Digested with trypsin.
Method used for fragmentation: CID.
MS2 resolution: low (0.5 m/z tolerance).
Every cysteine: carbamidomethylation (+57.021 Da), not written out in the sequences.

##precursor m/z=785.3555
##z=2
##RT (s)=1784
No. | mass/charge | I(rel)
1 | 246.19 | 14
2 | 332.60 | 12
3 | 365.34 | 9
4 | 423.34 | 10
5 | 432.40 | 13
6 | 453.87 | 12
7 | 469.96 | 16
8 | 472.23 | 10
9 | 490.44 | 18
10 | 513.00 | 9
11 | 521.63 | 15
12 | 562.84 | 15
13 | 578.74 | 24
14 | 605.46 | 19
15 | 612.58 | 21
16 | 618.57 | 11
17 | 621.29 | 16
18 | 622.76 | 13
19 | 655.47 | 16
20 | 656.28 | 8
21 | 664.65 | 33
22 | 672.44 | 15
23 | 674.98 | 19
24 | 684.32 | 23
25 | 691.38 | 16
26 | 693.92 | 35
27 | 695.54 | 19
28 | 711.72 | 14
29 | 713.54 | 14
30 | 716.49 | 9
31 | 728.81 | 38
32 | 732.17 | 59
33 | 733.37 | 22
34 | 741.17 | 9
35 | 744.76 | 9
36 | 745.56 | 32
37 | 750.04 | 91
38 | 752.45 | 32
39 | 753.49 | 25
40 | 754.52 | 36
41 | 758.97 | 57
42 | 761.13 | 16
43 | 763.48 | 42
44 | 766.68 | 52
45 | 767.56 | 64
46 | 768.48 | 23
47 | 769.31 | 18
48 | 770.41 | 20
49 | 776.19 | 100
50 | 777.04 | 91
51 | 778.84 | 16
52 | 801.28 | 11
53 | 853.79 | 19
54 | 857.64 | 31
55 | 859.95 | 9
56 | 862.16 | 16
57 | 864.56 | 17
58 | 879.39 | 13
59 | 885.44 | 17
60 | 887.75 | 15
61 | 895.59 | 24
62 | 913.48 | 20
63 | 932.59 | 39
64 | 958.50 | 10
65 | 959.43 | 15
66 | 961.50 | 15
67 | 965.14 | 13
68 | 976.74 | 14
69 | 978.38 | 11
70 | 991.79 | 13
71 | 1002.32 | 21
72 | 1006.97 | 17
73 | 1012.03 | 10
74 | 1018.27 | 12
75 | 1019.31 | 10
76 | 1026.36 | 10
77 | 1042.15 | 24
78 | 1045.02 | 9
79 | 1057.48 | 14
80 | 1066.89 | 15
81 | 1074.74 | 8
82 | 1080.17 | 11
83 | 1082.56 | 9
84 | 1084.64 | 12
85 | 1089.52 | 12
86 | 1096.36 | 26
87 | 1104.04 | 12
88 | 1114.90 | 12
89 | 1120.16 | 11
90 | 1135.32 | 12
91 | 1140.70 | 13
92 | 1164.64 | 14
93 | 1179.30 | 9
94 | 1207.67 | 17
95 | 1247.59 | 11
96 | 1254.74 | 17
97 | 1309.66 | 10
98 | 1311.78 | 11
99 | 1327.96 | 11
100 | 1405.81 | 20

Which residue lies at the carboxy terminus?
Arginine, symbol R.

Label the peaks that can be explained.
* 246.19 = y(2)
* 472.23 = y(4)-18
* 490.44 = y(4)
* 605.46 = y(5)
* 664.65 = y(11)^2+
* 728.81 = y(12)^2+
* 752.45 = y(6)
* 776.19 = precursor-18^2+
* 801.28 = b(7)-17
* 1084.64 = y(9)

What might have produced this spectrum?
LEENGM(+15.99)QFDMLAR
Posterior probability: 0.95

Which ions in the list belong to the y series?
y2, y4, y5, y6, y9, y11 and y12.

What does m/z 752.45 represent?
Identity of m/z 752.45: y(6) - the last 6 residues (FDMLAR), charge 1+.